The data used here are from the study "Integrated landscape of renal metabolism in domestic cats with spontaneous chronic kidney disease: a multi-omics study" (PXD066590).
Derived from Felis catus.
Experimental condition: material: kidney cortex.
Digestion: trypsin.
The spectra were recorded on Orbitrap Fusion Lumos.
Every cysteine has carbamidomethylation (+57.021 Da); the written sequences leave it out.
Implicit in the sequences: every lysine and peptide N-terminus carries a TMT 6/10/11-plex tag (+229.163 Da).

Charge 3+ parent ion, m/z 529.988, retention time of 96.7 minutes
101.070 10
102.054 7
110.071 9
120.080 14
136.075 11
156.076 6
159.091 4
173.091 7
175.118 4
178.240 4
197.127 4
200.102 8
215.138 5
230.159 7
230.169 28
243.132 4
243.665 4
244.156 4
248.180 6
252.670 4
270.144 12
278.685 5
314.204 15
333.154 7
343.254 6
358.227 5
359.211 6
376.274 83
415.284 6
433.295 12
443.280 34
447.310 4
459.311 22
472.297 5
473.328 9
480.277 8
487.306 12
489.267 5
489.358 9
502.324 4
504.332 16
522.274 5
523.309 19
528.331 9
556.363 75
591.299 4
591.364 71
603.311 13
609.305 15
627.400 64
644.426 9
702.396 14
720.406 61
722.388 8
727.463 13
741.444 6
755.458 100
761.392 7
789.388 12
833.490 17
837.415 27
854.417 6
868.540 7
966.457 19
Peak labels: immonium Q = 101.070 | immonium E = 102.054 | internal AQ = 200.102 | internal IE-CO = 215.138 | cleaved tag = 230.169 | internal IE = 243.132 | y2-NH3++ = 244.156 | y2++ = 252.670 | y1 = 376.274 | a3 = 415.284 | b3 = 443.280 | y2-NH3 = 487.306 | y2 = 504.332 | b4 = 556.363 | y3 = 591.364 | b5 = 627.400 | y4-H2O = 702.396 | y4 = 720.406 | a6 = 727.463 | b6 = 755.458 | y5 = 833.490 | b7 = 868.540
Peptide candidates:
#1 GGVLAQIESQK, probability 99%
Molecular formula: C64[13C]8H124N16[15N]2O21
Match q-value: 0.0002
From protein: C-type lectin domain family 18 member A (CLEC18A, A0ABI7W0U7)
Order taken from the database: G1-V3